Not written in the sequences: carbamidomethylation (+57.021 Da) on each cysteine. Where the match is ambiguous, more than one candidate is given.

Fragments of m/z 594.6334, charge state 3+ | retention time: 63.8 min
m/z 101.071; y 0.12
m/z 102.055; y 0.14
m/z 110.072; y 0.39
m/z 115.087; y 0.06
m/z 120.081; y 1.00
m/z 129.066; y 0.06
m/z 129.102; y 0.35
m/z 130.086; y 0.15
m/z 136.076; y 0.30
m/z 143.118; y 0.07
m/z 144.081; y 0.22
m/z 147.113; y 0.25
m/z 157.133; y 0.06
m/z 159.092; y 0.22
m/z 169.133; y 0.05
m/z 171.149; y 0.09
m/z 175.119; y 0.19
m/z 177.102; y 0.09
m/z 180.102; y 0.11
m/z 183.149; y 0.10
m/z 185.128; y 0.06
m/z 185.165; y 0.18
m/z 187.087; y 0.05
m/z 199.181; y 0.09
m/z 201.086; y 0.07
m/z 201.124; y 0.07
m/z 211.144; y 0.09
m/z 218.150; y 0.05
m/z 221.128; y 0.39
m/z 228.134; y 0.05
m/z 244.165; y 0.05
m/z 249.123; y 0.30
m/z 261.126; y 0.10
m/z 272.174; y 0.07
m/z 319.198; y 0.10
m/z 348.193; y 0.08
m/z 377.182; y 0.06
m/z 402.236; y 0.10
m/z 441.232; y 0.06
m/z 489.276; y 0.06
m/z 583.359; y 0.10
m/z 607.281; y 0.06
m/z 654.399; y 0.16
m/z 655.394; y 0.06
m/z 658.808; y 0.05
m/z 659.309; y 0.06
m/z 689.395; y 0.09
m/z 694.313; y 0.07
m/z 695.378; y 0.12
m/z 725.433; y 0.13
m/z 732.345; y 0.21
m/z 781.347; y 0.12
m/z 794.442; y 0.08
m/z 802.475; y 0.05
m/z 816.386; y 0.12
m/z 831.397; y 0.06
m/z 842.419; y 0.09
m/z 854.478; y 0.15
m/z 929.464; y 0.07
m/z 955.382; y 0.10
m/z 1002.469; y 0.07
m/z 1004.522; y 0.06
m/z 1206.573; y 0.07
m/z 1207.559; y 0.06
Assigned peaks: 147.113 = y1; 607.281 = y4; 694.313 = y5; 781.347 = y6; 583.359 = b5; 654.399 = b6; 725.433 = b7; 854.478 = b8; 129.102 = y1-H2O; 130.086 = y1-NH3; 101.071 = imm(Q); 102.055 = imm(E); 120.081 = imm(F); 159.092 = imm(W)
Suggested sequence: RLEALAAEFSSNW(+31.99)QK
Match probability: 85%
Alternative assignments: something unlisted - 15%
Monoisotopic mass: 1780.8744 Da
Share of listed intensity explained: 36%
Protein match: SUN domain-containing protein 2 (SUN2, Q9UH99)
Measured neutral mass: 1780.878 Da

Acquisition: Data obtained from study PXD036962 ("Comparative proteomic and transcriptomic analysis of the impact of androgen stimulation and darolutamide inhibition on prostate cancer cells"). Sample from Homo sapiens. Recorded for this sample: strain: VCaP; material: prostate cancer cell line. Peptides were produced with trypsin as the protease. Setup: Q Exactive Plus, HCD.